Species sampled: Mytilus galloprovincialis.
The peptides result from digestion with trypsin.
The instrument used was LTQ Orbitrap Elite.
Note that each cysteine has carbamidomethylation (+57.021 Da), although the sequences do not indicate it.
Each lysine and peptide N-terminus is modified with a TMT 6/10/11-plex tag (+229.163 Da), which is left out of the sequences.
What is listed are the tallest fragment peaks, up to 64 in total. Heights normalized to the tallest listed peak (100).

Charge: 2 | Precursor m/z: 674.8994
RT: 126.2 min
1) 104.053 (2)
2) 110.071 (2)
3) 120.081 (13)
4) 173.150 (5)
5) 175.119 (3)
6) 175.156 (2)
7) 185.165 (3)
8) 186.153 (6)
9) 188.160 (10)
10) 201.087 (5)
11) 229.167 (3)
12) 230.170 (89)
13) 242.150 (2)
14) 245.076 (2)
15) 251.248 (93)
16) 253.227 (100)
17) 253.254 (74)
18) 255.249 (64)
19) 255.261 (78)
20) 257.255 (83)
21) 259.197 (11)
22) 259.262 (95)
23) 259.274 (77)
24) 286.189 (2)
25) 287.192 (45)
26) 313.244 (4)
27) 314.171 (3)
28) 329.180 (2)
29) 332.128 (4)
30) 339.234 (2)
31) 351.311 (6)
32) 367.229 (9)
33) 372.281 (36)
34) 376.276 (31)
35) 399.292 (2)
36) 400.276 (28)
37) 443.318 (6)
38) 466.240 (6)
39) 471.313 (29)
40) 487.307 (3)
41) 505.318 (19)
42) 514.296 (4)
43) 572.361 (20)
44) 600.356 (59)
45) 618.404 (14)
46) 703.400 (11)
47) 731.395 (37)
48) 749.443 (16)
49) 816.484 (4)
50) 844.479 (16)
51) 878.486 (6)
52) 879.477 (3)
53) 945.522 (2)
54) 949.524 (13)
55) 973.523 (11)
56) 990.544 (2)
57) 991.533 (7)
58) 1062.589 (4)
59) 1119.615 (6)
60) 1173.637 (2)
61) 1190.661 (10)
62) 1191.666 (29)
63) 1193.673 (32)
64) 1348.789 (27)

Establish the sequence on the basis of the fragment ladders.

For precursor m/z 674.8994 and charge 2+: neutral mass 1347.784 Da.

For the y series, read from the C-terminus and start from water plus a proton (19.018):
y1 376.276: +357.258 = K(+229.16)
y2 505.318: +129.042 = E
y3 618.404: +113.086 = L/I
y4 749.443: +131.039 = M
y5 878.486: +129.043 = E
y6 949.524: +71.038 = A
Mass difference, last y ion to MH+: 399.27 = a gap (could be A + V, or G + L/I, after taking off the terminal +229.16, in either order)

b series read N-terminus first; origin at a proton (1.007):
b1 287.192: +286.185 = G with the terminal +229.16
b2 400.276: +113.084 = L/I
b3 471.313: +71.037 = A
b4 600.356: +129.043 = E
b5 731.395: +131.039 = M
b6 844.479: +113.084 = L/I
b7 973.523: +129.044 = E
Mass difference, last b ion to MH+ minus H2O: 357.26 = K(+229.16)

Sequence matched: GIAEMLEK (theoretical mass 1347.784 Da). Telling L from I takes more than these masses.

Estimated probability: 99%
Fragment matches:
104.053	M immonium
230.170	tag ion
259.197	a1
287.192	b1
314.171	internal IAE
332.128	internal AEM
372.281	a2
376.276	y1
400.276	b2
443.318	a3
471.313	b3
487.307	y2-18
505.318	y2
572.361	a4
600.356	b4
618.404	y3
703.400	a5
731.395	b5
749.443	y4
816.484	a6
844.479	b6
878.486	y5
945.522	a7
949.524	y6
973.523	b7
1348.789	precursor